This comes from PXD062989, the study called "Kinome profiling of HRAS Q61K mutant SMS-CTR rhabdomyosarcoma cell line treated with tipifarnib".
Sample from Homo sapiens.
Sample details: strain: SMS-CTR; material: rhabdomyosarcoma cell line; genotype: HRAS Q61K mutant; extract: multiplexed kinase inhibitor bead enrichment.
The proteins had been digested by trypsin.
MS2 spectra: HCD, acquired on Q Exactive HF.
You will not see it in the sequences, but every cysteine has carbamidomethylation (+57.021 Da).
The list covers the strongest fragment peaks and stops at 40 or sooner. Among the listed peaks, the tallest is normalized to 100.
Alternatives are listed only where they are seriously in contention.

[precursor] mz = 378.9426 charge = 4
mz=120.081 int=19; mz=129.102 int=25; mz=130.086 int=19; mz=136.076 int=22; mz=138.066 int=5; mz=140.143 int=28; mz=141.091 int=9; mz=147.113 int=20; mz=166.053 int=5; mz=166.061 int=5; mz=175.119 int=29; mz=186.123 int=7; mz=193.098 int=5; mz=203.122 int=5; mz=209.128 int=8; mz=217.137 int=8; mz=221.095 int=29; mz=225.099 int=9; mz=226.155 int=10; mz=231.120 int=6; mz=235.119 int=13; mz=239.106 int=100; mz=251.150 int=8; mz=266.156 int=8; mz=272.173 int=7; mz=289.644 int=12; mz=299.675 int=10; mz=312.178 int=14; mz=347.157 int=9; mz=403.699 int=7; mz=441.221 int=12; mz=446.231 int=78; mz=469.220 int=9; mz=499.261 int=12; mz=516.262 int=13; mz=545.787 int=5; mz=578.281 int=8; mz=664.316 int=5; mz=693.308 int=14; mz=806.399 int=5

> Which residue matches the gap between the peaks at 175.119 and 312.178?
The gap comes to 137.059. The residue that fits is histidine (H), residue mass 137.059.

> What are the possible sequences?
KPHNVMIDHEHR (99%)

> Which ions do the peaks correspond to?
175.119 → y1
312.178 → y2
441.221 → y3
578.281 → y4
289.644 → y4(2+)
693.308 → y5
347.157 → y5(2+)
806.399 → y6
403.699 → y6(2+)
469.220 → y7(2+)
226.155 → b2
209.128 → b2-NH3